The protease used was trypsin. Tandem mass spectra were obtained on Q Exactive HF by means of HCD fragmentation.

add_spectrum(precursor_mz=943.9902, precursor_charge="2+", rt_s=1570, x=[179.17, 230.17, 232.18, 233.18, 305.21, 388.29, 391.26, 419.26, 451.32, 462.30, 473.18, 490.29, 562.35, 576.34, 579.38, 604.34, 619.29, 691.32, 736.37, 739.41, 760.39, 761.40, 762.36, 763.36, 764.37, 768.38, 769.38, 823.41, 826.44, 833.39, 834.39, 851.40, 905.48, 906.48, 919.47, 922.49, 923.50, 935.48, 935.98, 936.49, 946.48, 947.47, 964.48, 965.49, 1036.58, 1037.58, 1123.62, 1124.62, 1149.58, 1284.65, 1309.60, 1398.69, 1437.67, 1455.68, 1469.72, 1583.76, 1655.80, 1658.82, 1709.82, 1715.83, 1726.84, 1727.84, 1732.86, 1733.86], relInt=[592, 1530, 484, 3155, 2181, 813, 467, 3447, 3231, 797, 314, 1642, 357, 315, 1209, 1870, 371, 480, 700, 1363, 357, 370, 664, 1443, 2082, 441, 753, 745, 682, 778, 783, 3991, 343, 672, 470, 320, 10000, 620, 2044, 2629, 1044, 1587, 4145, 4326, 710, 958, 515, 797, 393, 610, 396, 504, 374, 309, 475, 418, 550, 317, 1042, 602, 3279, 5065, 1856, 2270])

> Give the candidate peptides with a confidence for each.
[TMTpro]-NANC[Carbamidomethyl]SLPSC[Carbamidomethyl]QK[TMTpro]
Probability correct: 99%

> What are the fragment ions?
tag ion = 305.21 | a1 = 391.26 | b1 = 419.26 | y1 = 451.32 | a2 = 462.30 | internal-PSC[Carbamidomethyl]Q = 473.18 | b2 = 490.29 | y2-NH3 = 562.35 | a3 = 576.34 | y2 = 579.38 | b3 = 604.34 | a4 = 736.37 | y3 = 739.41 | b4 = 764.37 | a5 = 823.41 | y4 = 826.44 | b5-H2O = 833.39 | b5-H2O M+1 = 834.39 | b5 = 851.40 | y5-H2O = 905.48 | y5 = 923.50 | precursor-NH3++ = 935.48 | a6 = 936.49 | b6-H2O = 946.48 | b6 = 964.48 | b6 M+1 = 965.49 | y6 = 1036.58 | y7 = 1123.62

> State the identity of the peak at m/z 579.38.
m/z 579.38 is identified as y2, representing the last 2 residues (QK), charge 1+.

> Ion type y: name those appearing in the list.
y1, y2, y3, y4, y5, y6 and y7.

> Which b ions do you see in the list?
b1, b2, b3, b4, b5 and b6.